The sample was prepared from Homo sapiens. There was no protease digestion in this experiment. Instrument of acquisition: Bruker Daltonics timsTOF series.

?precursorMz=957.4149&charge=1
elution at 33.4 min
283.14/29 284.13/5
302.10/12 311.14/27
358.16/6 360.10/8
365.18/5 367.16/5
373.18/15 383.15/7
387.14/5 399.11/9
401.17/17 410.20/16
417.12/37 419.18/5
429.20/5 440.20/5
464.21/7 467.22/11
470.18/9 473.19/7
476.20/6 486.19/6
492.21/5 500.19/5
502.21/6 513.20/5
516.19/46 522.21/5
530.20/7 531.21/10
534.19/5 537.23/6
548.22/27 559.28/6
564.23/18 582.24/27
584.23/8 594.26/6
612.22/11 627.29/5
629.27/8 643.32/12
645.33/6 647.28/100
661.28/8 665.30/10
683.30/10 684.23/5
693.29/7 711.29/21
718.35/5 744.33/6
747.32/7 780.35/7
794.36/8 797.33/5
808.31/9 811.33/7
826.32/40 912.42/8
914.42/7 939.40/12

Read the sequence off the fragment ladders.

Precursor (1+) at m/z 957.4149: neutral mass 956.408 Da.

y ions in order from the C-terminus, measured from water plus a proton (19.018):
y? 548.22: +529.20 = residues left unassigned
y? 647.28: +99.06 = V
y? 794.36: +147.08 = F
From the last y ion to the whole peptide (MH+): 163.05 = Y

Start at 1.007 (a proton) and follow the b series from the N-terminus:
b2 311.14: +310.13 = a gap that could be F + Y
b3 410.20: +99.06 = V
b4 467.22: +57.02 = G
b5 582.24: +115.02 = D
b6 711.29: +129.05 = E
b7 826.32: +115.03 = D
Step from the last b ion to MH+ less water: 113.08 = L/I

The sequence assigned to this spectrum is YFVGDEDL, and its computed mass is 956.413 Da. The mass differences alone cannot distinguish L from I.

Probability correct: 0.99
Matched peaks:
a2: 283.14
int. GDE: 302.10
b2: 311.14
y3-H2O: 358.16
int. DED: 360.10
int. VGDE: 401.17
b3: 410.20
int. GDED: 417.12
int. FVGD: 419.18
b4: 467.22
y4-H2O: 473.19
y5-H2O: 530.20
y5: 548.22
b5-H2O: 564.23
b5: 582.24
y6-H2O: 629.27
y6: 647.28
a6: 683.30
b6-H2O: 693.29
b6: 711.29
y7: 794.36
b7-H2O: 808.31
b7: 826.32
prec-H2O: 939.40